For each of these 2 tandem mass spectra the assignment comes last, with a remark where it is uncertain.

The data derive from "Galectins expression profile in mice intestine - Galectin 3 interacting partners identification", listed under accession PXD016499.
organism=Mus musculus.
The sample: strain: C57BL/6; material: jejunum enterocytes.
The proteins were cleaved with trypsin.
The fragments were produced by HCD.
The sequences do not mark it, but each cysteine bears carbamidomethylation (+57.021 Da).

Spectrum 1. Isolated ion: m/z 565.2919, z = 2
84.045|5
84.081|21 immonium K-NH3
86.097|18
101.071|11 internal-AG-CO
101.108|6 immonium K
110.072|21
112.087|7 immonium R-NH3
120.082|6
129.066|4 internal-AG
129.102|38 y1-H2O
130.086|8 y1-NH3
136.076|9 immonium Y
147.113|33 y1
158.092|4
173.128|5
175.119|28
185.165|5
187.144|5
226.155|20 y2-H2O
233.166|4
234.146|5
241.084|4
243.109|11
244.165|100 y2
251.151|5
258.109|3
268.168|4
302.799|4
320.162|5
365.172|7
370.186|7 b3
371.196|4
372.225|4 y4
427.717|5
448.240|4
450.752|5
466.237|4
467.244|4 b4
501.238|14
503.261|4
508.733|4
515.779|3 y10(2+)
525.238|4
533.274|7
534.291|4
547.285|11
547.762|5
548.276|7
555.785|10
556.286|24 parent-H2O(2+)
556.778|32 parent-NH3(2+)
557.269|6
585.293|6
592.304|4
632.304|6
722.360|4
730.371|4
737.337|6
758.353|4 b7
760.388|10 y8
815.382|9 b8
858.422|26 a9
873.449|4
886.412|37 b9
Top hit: [+42.0106]-GNRPGYAGAPK 0.75 / none of these 0.25
Observed mass: 1128.569 Da

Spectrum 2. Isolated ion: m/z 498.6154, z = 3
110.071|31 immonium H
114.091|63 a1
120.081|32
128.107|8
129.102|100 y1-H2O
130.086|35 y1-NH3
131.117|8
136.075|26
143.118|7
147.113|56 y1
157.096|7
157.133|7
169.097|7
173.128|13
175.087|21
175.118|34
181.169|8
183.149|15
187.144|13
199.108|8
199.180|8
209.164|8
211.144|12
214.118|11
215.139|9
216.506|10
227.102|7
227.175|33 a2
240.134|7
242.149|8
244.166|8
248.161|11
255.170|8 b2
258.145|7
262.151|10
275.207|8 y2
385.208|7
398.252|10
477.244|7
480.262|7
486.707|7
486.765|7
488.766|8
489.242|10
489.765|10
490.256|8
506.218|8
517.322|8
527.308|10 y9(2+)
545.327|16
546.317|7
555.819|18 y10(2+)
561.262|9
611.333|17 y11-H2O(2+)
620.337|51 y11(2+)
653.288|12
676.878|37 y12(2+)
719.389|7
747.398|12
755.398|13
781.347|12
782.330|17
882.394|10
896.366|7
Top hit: [+42.0106]-VLEGHAEKEALKK 0.80 / none of these 0.20
Observed mass: 1492.824 Da